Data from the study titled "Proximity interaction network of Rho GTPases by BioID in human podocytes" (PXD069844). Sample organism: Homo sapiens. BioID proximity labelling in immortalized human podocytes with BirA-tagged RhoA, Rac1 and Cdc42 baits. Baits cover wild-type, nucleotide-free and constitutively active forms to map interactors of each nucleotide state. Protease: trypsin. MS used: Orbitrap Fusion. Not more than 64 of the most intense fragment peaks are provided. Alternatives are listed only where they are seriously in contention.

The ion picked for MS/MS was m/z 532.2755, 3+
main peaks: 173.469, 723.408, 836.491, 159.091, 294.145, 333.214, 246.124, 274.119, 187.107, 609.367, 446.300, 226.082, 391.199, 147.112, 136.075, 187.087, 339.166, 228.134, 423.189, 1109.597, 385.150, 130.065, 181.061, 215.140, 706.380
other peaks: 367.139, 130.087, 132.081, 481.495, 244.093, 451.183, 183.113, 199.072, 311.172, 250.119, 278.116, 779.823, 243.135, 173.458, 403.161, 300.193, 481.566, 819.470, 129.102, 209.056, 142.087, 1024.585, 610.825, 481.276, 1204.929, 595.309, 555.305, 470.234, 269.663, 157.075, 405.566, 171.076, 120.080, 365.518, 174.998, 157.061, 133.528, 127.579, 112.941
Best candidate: ENLESWLNYLK(+58.01)K (0.75)
Labelled peaks:
y5 723.408
y6 836.491
immonium W 159.091
y2 333.214
internal SW-CO 246.124
internal SW 274.119
y4 609.367
y3 446.300
b2-H2O 226.082
internal LNY 391.199
y1 147.112
immonium Y 136.075
b3-H2O 339.166
internal NL 228.134
y8 1109.597
internal ESW-H2O 385.150
y3-NH3++ 215.140
y5-NH3 706.380
y1-NH3 130.087
b2 244.093
internal NY-CO 250.119
internal NY 278.116
internal LE 243.135
internal ESW 403.161
internal LK(+58.01) 300.193
y6-NH3 819.470
y1-H2O 129.102
y9-H2O++ 610.825
y8++ 555.305